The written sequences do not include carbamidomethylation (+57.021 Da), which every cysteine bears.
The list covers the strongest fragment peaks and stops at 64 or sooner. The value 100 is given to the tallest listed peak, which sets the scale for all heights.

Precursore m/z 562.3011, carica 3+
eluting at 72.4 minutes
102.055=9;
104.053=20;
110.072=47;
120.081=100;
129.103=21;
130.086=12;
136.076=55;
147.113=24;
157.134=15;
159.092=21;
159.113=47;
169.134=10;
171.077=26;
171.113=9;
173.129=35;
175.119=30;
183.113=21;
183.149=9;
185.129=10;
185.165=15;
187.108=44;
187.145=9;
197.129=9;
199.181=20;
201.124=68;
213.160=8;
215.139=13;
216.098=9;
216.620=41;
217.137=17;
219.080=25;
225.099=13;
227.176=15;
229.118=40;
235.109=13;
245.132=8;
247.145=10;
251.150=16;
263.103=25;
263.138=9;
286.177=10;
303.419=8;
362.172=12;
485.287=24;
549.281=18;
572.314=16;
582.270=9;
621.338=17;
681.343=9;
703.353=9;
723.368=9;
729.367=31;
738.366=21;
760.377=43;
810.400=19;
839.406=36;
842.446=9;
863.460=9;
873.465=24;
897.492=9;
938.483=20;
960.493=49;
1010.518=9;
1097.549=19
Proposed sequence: IDFVLHSIGMSPNVR [99%]
Molecular formula: C75H121N21O21S
Theoretical neutral mass: 1683.8767 Da
Precursor error: +2.9 ppm
Share of listed intensity explained: 38%
Cleavages seen: 9 of 14
Peptide ends: one end was not made by the enzyme
Stretches of unproven order: I1-D2, F3-L5, P12-V14
Ions assigned: y1 +R at 175.12; y4 +PNV at 485.29; y5 +S at 572.31; y6 +M at 703.35; y7 +G at 760.38; y8 +I at 873.47; y9 +S at 960.49; y10 +H at 1097.55; y10^2+ at 549.28; b2 +ID at 229.12; a2 at 201.12; internal DFV at 362.17; immonium M at 104.05; immonium H at 110.07; immonium F at 120.08

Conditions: Digestion enzyme: trypsin. Fragmentation mode: HCD.